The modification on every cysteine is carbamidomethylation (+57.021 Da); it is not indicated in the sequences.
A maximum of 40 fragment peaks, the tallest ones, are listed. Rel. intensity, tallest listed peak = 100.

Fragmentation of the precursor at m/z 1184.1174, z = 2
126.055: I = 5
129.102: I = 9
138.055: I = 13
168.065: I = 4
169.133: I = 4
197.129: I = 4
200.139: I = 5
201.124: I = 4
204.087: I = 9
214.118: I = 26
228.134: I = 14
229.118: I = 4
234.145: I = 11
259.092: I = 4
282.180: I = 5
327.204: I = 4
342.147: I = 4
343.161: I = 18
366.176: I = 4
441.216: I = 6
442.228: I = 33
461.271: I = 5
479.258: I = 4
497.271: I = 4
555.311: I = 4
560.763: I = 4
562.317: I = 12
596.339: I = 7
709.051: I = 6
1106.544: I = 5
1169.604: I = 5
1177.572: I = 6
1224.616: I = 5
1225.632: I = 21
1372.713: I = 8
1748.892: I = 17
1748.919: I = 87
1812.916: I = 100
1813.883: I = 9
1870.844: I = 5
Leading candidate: VNLDIPPM[Oxidation]VFGSGFTTITNISK, probability 0.90
Modifications: oxidation on M8 | Calculated monoisotopic mass: 2366.2192 Da | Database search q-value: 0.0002 | Taxon: Apis mellifera | Precursor neutral mass: 2366.220 Da | Order not fixed by the main ion series: V1-N2, P6-V9, G11-I17, N19-I20, S21-K22
Peak identities:
129.102 → y1-H2O+
200.139 → int(NL-CO)
201.124 → int(IS)
214.118 → b2+
228.134 → int(NL)
229.118 → int(LD)
234.145 → y2+
327.204 → b3+
342.147 → int(PPM[Oxidation])
343.161 → int(NLD)
441.216 → int(PPM[Oxidation]V)
442.228 → b4+
461.271 → y4+
555.311 → b5+
562.317 → y5+
1225.632 → y12+
1372.713 → y13+
1748.919 → y17-CH4SO+
1812.916 → y17+

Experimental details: Sampled organism(s): Apis mellifera. Peptides were generated by digestion with trypsin. The data come from Q Exactive.